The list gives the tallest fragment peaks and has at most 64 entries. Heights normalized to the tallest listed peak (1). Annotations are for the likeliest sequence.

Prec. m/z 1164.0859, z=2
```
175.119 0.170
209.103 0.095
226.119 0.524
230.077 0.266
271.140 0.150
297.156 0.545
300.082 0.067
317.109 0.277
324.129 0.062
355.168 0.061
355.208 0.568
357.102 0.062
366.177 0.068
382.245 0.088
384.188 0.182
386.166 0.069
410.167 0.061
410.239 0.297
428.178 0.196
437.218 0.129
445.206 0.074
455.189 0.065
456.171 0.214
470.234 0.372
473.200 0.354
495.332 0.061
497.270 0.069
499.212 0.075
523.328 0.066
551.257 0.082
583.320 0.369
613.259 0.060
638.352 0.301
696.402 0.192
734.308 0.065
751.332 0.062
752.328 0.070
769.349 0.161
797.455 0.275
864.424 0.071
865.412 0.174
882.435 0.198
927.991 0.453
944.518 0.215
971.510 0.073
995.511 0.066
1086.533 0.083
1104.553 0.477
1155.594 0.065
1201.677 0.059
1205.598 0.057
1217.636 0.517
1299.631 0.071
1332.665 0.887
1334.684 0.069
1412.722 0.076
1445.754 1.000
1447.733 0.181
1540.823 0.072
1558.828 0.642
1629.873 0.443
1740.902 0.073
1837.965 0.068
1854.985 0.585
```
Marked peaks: y3 +HAK 355.208, y4 +D 470.234, y5 +L 583.320, y6 +L 696.402, y7 +T 797.455, y8 +F 944.518, y9 +C[+57.0215] 1104.553, y10 +L 1217.636, y11 +D 1332.665, y12 +L 1445.754, y13 +L 1558.828, y14 +A 1629.873, y16 +PQ 1854.985, y16^2 927.991, y17^2 +S 971.510, b3 +GVN 271.140, b4 +D 386.166, b5 +S 473.200, b8 +PQA 769.349, b9 +L 882.435, b10 +L 995.511, y9-H2O 1086.533, y13-H2O 1540.823, y15-NH3 1740.902, y16-NH3 1837.965, b5-H2O 455.189, b5-NH3 456.171, b8-H2O 751.332, b8-NH3 752.328, b9-H2O 864.424, b9-NH3 865.412, b12-H2O 1205.598, a5 445.206, precursor-NH3^2 1155.594, internal HA 209.103, internal PQ 226.119, internal ND 230.077, internal PQA 297.156, internal NDS 317.109, internal DHA 324.129, internal LDH 366.177, internal SPQA 384.188, internal PQAL 410.239, internal DSPQ 428.178, internal LDHA 437.218, internal PQALL 523.328, internal PQALLD 638.352
Peptide call: GVNDSPQALLDLC[+57.0215]FTLLDHAK (confidence 99%)
Mods: carbamidomethylation on C13; Chemical formula: C102H163N27O33S; Calculated mass: 2326.1627 Da; Mass error: -2.4 ppm; Bond coverage: 15 of 20; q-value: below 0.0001; Taxon: Myxococcus xanthus; Measured neutral mass: 2326.157 Da; Stretches of unproven order: G1-N3, P6-Q7, H19-K21

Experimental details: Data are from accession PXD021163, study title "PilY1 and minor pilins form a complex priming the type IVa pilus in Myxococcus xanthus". Material from Myxococcus xanthus DK 1622 was analysed. Sample conditions: strain: DK1622 derivative. The digest was prepared with trypsin. Instrument: Q Exactive.